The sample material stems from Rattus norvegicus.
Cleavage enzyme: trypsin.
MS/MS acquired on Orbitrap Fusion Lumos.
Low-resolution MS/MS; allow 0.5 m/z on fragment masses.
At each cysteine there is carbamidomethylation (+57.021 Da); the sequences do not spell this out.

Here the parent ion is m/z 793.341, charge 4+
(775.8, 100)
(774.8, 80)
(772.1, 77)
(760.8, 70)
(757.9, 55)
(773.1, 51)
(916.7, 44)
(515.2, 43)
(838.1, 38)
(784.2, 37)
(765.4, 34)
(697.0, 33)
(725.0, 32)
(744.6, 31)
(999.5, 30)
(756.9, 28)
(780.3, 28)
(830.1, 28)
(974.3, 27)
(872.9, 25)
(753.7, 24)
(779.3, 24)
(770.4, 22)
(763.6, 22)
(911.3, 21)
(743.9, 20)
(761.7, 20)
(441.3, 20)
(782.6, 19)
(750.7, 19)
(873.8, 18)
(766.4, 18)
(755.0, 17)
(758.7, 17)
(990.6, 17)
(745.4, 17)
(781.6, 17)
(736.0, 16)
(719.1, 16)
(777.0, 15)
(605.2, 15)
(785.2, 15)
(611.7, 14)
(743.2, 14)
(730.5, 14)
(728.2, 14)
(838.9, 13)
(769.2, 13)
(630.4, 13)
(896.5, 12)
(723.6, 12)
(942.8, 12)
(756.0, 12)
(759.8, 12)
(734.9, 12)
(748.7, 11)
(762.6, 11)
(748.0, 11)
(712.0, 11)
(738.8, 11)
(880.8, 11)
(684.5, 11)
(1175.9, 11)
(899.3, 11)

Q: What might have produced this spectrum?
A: {"GGSSEELHDSPQDSSDPARPGNEHQDHER": 0.99}

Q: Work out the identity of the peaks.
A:
441.3,y3
725.0,y19^3
772.1,y13^2
779.3,b8-H2O
784.2,b23^3
872.9,y15^2
916.7,y16^2
974.3,y17^2
999.5,b10
1175.9,b23^2